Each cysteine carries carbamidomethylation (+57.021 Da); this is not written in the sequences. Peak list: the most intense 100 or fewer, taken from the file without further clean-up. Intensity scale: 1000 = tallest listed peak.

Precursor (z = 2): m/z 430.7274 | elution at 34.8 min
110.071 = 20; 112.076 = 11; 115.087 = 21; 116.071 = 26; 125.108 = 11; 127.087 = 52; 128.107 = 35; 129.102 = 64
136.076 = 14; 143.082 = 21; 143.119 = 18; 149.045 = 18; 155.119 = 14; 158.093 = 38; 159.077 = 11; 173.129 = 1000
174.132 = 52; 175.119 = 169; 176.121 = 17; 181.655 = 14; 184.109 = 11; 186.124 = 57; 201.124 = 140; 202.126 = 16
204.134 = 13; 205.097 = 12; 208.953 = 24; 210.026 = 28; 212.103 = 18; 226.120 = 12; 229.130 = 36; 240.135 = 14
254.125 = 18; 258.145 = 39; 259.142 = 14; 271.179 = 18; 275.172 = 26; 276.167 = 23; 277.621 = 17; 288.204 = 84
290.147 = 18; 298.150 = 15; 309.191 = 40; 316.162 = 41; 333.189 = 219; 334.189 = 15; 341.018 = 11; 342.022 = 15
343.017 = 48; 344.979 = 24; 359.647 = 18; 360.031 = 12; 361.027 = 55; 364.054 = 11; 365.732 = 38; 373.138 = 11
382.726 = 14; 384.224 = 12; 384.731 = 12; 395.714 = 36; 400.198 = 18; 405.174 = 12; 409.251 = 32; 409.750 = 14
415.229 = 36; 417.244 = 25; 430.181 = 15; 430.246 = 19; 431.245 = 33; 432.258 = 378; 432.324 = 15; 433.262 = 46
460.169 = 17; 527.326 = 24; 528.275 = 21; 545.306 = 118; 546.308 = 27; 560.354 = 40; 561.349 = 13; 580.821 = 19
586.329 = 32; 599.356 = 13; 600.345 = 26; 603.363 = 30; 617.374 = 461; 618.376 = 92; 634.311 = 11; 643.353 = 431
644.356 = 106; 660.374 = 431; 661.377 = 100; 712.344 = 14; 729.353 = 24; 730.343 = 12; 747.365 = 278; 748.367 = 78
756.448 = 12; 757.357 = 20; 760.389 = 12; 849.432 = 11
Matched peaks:
173.13	a2
747.37	y6
175.12	y1
201.12	b2
545.31	y4
288.20	y2
748.37	y6 M+1
174.13	a2 M+1
158.09	y1-NH3
546.31	y4 M+1
417.24	y3
729.35	y6-H2O
528.28	y4-NH3
271.18	y2-NH3
176.12	y1 M+1
460.17	internal-SDQE
202.13	b2 M+1
730.34	y6-NH3
373.14	internal-DQE
Proposed peptide: LSDQELR, weak, 50%; alternatively LSDQEIR, weak, 50%
I/L variants: identical fragment masses.
Measured neutral mass: 859.440 Da

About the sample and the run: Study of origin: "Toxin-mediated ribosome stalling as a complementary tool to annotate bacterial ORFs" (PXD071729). The sample is from Mycobacterium tuberculosis H37Rv. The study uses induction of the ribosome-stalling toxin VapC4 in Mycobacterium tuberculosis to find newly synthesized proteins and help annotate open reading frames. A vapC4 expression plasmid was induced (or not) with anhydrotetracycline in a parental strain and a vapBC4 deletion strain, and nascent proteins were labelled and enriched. Peptides were generated by digestion with trypsin. MS/MS acquired on Orbitrap Eclipse.